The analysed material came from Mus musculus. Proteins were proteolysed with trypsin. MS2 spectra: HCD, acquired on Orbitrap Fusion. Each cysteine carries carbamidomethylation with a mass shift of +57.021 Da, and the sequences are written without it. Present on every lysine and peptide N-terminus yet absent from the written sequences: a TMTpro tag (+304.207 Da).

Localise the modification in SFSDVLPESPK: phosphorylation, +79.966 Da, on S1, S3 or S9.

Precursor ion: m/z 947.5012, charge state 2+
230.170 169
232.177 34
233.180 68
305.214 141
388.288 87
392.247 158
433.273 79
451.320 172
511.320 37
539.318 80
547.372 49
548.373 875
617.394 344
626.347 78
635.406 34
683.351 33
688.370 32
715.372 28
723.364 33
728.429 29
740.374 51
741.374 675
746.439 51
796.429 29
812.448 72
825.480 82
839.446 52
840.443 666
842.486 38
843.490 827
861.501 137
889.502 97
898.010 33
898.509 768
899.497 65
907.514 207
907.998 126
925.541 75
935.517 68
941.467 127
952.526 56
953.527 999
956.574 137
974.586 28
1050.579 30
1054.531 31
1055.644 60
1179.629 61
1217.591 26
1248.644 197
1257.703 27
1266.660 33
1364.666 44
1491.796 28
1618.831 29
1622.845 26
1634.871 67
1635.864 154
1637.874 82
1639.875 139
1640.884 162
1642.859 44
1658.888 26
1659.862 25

It is on S9, making the peptide SFSDVLPES(+79.97)PK. S9 accounts for b4+ at 741.374, b5+ at 840.443 and b6+ at 953.527, which S3 cannot do. Placement on S9 fits b4+ at 741.374, b5+ at 840.443 and b6+ at 953.527; placement on S1 does not.

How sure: very high
Ions assigned: 305.214 tag ion; 392.247 b1+; 451.320 y1+; 511.320 a2+; 539.318 b2+; 548.373 y2+; 617.394 y3-H3PO4+; 626.347 b3+; 715.372 y3+; 723.364 b4-H2O+; 741.374 b4+; 746.439 y4-H3PO4+; 812.448 a5+; 840.443 b5+; 843.490 y5-H3PO4+; 898.509 precursor-H3PO4++; 935.517 b6-H2O+; 941.467 y5+; 953.527 b6+; 956.574 y6-H3PO4+; 1050.579 b7+; 1055.644 y7-H3PO4+; 1179.629 b8+; 1248.644 b9-H3PO4+; 1257.703 y9-H3PO4+